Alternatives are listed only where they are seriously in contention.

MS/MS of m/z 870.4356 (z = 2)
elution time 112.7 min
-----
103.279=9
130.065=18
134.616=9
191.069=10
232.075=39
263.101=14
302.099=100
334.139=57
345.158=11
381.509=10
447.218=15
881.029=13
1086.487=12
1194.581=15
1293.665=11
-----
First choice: DFALVSSDM(ox)WLQALK
Estimated confidence: fairly confident, 90%
Elemental formula: C79H122N18O24S
Monoisotopic mass: 1738.8600 Da
Mass error: -1.9 ppm
Intensity explained: 33%
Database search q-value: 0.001
Neutral mass: 1738.857 Da
Order taken from the database: D1-F2, S6-K15
Labelled peaks: 263.101 [b2], 334.139 [b3], 447.218 [b4], 1194.581 [y10], 1293.665 [y11]

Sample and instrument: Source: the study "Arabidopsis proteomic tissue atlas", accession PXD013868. The biological material was derived from Arabidopsis thaliana. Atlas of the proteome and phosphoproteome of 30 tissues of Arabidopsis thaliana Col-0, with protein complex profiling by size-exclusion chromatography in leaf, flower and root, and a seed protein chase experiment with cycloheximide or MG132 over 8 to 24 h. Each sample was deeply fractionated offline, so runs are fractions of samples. Sample details: strain: Columbia-0; genotype: wild type. Proteolysis: trypsin. Acquisition details: instrument Q Exactive HF, fragmentation HCD.